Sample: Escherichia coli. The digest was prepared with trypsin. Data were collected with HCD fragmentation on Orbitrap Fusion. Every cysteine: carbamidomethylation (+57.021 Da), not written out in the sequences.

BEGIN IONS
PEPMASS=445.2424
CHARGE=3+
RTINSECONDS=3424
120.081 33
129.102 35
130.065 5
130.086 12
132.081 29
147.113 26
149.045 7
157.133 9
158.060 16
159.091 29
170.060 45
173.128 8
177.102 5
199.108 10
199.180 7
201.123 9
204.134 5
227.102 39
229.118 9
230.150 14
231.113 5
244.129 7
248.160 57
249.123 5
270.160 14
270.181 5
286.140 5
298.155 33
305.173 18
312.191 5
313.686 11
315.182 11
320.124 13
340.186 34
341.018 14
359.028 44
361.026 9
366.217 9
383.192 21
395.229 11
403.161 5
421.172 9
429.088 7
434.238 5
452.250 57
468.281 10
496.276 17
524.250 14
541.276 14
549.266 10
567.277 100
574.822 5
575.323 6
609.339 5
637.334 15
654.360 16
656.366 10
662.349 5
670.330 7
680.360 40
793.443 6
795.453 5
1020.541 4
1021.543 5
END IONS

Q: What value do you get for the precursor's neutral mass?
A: It comes to 1332.705 Da, via (m/z − 1.00728) × 3.

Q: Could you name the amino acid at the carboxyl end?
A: Residue: lysine (K).

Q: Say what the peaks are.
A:
* 147.11 = y1
* 248.16 = y2
* 395.23 = y3
* 452.25 = y4
* 567.28 = y5
* 680.36 = y6
* 793.44 = y7
* 315.18 = b2
* 541.28 = b4
* 654.36 = b5
* 129.10 = y1-H2O
* 130.09 = y1-NH3
* 230.15 = y2-H2O
* 434.24 = y4-H2O
* 549.27 = y5-H2O
* 662.35 = y6-H2O
* 298.16 = b2-NH3
* 524.25 = b4-NH3
* 637.33 = b5-NH3
* 199.11 = PE-CO internal
* 201.12 = LD-CO internal
* 227.10 = PE internal
* 229.12 = LD internal
* 231.11 = FT-H2O internal
* 249.12 = FT internal
* 286.14 = LDG internal
* 320.12 = DGF internal
* 340.19 = PEI internal
* 421.17 = DGFT internal
* 468.28 = KPEI internal
* 120.08 = immonium F
* 159.09 = immonium W

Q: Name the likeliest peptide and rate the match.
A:
#1 WKPEILDGFTK | 0.99

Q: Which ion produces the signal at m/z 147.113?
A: Identity of m/z 147.113: y1 - the last residue (K), charge 1+.

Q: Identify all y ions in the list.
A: y1, y2, y3, y4, y5, y6 and y7.

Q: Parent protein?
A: Oligoribonuclease (orn, Q8XDP0), residues 144 to 154.